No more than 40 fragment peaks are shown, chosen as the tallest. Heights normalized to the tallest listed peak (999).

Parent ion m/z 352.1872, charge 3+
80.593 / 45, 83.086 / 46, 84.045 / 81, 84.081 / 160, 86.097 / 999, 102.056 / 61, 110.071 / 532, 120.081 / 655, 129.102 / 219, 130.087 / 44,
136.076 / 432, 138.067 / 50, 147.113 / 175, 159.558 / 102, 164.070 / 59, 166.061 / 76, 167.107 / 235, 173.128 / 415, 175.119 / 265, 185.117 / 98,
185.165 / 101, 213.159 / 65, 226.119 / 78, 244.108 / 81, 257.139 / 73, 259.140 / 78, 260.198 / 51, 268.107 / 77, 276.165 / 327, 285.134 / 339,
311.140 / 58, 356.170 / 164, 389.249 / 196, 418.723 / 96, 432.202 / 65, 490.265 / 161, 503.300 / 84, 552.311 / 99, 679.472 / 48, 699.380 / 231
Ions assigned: y1 +R 175.119; y2 +T 276.165; y3 +L 389.249; y4 +Y 552.311; y5 +F 699.380; y6^2+ +H 418.723; b3 +AFH 356.170; y2-NH3 259.140; internal FH-CO 257.139; internal FH 285.134; internal FY 311.140; internal FHF 432.202; immonium L/I 86.097; immonium H 110.071; immonium F 120.081; immonium Y 136.076
Peptide call: AFHFYLTR
Confidence in the match: very high, 99%
Mods: none
Chemical formula: C52H71N13O11
Monoisotopic mass: 1053.5396 Da
Precursor error: +0.2 ppm
Cleavages seen: 6 of 7

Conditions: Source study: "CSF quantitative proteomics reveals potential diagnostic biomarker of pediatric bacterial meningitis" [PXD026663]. This sample is of Homo sapiens origin. Label-free proteomics of cerebrospinal fluid from children with bacterial meningitis, viral meningitis and non-infected hospital controls. The aim is to find proteins that distinguish bacterial meningitis from the other groups as diagnostic biomarkers. Digested with trypsin. The mass spectrometer was Q Exactive. Fragments with a clear isotope pattern were recalculated as singly charged ions.